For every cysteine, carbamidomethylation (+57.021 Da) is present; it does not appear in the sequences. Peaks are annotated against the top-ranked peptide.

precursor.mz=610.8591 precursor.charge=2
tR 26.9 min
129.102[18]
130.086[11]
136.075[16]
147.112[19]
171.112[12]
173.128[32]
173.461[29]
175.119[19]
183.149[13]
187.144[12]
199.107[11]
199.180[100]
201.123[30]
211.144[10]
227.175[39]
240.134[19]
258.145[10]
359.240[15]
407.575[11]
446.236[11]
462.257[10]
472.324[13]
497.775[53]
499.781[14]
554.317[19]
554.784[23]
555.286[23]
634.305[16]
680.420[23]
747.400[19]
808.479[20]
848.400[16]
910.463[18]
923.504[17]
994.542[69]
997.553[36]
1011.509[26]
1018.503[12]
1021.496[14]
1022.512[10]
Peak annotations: 175.119 (y1 +R) | 359.240 (y3 +LA) | 472.324 (y4 +L) | 680.420 (y6 +AH) | 808.479 (y7 +Q) | 923.504 (y8 +D) | 462.257 (y8^2) | 994.542 (y9 +A) | 497.775 (y9^2) | 554.317 (y10^2 +I) | 227.175 (b2 +II) | 199.180 (a2)
Proposed peptide: IIADQAHLLAR (99%)
Modifications: none | Theoretical neutral mass: 1219.7037 Da | Precursor mass error: -0.0 ppm | Bond coverage: 8 of 10 | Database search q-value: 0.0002 | Residues the ladder does not order: A6-H7, L9-A10

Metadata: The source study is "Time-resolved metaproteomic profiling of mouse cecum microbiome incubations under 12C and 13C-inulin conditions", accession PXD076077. The proteins underwent trypsin digestion. The peptide ions were fragmented by HCD; the mass spectrometer was Orbitrap Fusion.